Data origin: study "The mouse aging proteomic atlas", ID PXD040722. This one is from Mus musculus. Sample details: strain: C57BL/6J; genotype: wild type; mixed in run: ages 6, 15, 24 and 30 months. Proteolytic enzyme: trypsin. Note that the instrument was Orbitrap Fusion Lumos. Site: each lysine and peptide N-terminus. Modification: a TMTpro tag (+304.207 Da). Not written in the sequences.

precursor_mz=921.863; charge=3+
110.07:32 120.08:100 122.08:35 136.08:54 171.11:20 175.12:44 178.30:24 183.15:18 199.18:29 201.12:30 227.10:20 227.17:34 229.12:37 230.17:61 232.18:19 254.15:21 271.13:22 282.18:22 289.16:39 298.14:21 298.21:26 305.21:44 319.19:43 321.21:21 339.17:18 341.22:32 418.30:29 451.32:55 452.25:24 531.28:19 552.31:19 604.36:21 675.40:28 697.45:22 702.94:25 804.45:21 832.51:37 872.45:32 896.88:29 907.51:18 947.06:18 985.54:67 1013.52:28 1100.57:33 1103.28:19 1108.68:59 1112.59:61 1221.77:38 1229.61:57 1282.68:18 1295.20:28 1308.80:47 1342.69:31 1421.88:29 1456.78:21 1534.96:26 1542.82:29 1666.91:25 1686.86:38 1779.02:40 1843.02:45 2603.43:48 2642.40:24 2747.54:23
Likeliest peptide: LKEEISLLEDLNQVIENR - high
Mods: only the fixed ones
Bonds covered: 12 of 17
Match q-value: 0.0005
Protein: Sarcalumenin (Srl, Q7TQ48)
Location: 307-324
Measured neutral mass: 2762.567 Da
Order not fixed by the main ion series: K2-E4, N12-V14, I15-E16
Ions assigned:
  175.12 y1
  289.16 y2
  531.28 y4
  872.45 y7
  985.54 y8
  1100.57 y9
  1229.61 y10
  1342.69 y11
  1542.82 y13
  418.30 b1
  1108.68 b4
  1221.77 b5
  1308.80 b6
  1421.88 b7
  1534.96 b8
  832.51 b9(2+)
  1779.02 b10
  702.94 b7-NH3(2+)
  341.22 int(QVI)
  305.21 tag ion